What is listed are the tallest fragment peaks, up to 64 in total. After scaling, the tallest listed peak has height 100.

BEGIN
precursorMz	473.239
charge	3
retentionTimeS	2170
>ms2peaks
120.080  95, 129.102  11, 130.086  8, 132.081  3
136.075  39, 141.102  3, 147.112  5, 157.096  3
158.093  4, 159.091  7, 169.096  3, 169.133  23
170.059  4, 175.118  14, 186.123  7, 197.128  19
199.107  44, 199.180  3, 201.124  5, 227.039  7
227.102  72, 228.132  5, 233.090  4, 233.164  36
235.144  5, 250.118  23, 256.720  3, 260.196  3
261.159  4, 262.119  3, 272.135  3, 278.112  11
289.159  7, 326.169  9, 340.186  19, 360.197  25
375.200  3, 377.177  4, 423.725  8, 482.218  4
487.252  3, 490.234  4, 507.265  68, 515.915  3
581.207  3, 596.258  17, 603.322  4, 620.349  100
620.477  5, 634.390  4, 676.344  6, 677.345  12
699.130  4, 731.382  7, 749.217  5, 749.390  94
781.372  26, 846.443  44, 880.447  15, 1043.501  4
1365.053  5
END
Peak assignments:
120.080,immonium F
136.075,immonium Y
158.093,y1-NH3
175.118,y1
233.164,a2
261.159,b2
375.200,b3
482.218,y3
596.258,y4
781.372,y5
880.447,y6
1043.501,y7
Putative peptide: FINYVK(+57.02)NC(+57.02)FR
P(correct): 75%

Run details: Sample species: Homo sapiens. Sample details: strain: HepG2-NTCP-K7; material: cell extract; time: 5 min; extract: streptavidin bead pull-down, urea elution. Digestion protease: trypsin. MS/MS on Orbitrap Exploris 480, fragmentation by HCD.